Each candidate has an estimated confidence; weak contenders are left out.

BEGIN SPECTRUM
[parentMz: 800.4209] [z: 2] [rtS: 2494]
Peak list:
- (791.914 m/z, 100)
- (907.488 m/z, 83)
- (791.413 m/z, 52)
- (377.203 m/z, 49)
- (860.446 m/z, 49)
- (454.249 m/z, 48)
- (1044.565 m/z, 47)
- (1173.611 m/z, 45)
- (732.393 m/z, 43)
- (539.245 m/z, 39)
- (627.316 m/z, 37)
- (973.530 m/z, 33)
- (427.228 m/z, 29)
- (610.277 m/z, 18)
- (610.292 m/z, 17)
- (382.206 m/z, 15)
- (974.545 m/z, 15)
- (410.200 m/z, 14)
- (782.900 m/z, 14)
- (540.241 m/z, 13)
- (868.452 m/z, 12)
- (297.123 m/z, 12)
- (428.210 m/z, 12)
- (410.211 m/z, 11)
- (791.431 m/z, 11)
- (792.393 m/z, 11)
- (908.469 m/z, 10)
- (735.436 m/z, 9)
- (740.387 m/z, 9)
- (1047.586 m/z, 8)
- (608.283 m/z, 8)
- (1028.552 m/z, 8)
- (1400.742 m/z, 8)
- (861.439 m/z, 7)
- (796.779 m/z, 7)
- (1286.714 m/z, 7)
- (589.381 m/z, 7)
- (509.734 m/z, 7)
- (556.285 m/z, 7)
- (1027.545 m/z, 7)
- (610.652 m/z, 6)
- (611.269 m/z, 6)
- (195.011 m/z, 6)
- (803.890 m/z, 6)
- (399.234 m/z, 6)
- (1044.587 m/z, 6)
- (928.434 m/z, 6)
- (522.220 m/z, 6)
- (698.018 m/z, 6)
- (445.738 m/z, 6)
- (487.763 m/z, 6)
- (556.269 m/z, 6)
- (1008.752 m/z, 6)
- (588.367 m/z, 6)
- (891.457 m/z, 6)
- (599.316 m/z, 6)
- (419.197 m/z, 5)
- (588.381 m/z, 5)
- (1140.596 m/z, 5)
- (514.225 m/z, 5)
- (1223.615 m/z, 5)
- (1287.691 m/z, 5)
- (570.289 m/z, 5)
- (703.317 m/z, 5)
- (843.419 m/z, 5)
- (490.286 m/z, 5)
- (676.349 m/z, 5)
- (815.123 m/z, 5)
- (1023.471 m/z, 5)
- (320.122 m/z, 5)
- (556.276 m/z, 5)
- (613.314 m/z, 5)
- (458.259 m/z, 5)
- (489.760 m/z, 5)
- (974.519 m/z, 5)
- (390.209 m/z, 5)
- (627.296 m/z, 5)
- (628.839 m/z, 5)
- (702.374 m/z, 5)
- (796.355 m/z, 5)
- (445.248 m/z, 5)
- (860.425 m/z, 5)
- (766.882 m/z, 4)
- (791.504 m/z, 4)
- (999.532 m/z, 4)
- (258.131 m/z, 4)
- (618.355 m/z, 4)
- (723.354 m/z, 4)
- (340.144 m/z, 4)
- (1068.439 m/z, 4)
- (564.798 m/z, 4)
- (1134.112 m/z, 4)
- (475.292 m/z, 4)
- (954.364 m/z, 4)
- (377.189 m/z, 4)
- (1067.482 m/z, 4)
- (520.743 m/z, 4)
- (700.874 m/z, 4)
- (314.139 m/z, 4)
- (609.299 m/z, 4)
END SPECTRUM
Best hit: QANLEALQNQLTEK
Posterior probability: 99%
Mods: none | Formula: C67H114N20O25 | Monoisotopic mass: 1598.8264 Da | Explained intensity: 54% | From protein: Chromosome partition protein Smc (NEF87_004941, A0ABY6HYP9) | Position in protein: 319-332 | Protein's organism: Candidatus Lokiarchaeum | Neutral mass: 1598.827 Da
Peak annotations:
m/z 791.914: precursor-NH3++
m/z 791.413: precursor-H2O++
m/z 377.203: y3
m/z 860.446: y7
m/z 1044.565: y9
m/z 1173.611: y10
m/z 732.393: y6
m/z 539.245: b5-NH3
m/z 627.316: b6
m/z 973.530: y8
m/z 427.228: b4
m/z 610.277: b6-NH3
m/z 410.200: b4-NH3
m/z 868.452: b8
m/z 297.123: b3-NH3
m/z 740.387: b7
m/z 1028.552: y9-NH3 isotope
m/z 1400.742: y12
m/z 1286.714: y11
m/z 1027.545: y9-NH3
m/z 399.234: a4
m/z 556.269: b5
m/z 599.316: a6
m/z 1223.615: b11
m/z 843.419: y7-NH3
m/z 490.286: y4
m/z 618.355: y5
m/z 723.354: b7-NH3
m/z 700.874: y12++
m/z 609.299: b6-H2O

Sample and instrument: Source organism: Candidatus Lokiarchaeum ossiferum. Recorded for this sample: material: formaldehyde-crosslinked cell lysate; treatment: anti-Lokiactin antibody pull-down; extract: immunoprecipitation, on-bead digest. The proteins underwent trypsin digestion. Instrument | timsTOF HT.